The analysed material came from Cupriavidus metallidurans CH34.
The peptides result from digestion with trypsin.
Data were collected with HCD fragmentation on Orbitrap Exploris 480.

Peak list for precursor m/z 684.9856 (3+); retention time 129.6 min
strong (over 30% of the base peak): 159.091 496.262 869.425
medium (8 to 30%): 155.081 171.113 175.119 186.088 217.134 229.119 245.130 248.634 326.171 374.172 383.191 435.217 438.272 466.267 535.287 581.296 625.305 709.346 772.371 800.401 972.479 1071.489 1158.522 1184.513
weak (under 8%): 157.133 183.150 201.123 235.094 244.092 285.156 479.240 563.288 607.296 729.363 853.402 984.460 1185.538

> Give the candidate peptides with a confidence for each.
1) PTGPLDQWSSDPFEPSHR, 99%

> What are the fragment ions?
y4 (496.262), y7 (869.425), immonium W (159.091), y5 (625.305), y1 (175.119), PF-CO internal (217.134), y7^2 (435.217), b6 (581.296), y6 (772.371), b7 (709.346), b5 (466.267), PF internal (245.130), b11 (1184.513), a2 (171.113), y10 (1158.522), y9 (1071.489), y4^2 (248.634), PFE internal (374.172), PLD internal (326.171), LD internal (229.119), GPLD internal (383.191), GP internal (155.081), a5 (438.272), y4-NH3 (479.240), y8 (984.460), DQ internal (244.092), LD-CO internal (201.123), b6-H2O (563.288), y5-H2O (607.296)

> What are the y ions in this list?
y1, y4, y5, y6, y7, y8, y9 and y10.

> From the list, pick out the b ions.
b5, b6, b7 and b11.